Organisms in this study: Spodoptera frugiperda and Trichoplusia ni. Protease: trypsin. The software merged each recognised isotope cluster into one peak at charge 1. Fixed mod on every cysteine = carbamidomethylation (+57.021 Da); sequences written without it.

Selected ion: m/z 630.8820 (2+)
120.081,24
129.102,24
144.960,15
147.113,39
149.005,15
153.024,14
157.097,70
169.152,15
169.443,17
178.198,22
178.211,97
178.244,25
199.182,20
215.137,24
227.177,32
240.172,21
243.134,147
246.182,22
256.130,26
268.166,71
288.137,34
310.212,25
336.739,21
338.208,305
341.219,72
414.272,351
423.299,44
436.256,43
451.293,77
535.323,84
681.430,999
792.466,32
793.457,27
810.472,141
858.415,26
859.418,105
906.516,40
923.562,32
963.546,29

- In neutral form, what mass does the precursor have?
  (m/z − 1.00728) × 2 = 1259.749 Da.

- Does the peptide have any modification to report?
  Yes - cyclisation to pyroglutamate on the N-terminus.

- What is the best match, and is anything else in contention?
    (-17.03)-QLLLEPGLPAVK 0.99

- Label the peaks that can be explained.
  * 129.102 = y1-H2O
* 147.113 = y1
* 199.182 = int(LL-CO)
* 215.137 = int(LE-CO)
* 227.177 = int(LL)
* 243.134 = int(LE)
* 246.182 = y2
* 268.166 = int(PGL)
* 310.212 = a3
* 338.208 = b3
* 341.219 = y7++
* 414.272 = y4
* 423.299 = a4
* 436.256 = int(PGLPA)
* 451.293 = b4
* 535.323 = int(PGLPAV)
* 681.430 = y7
* 792.466 = y8-H2O
* 810.472 = y8
* 923.562 = y9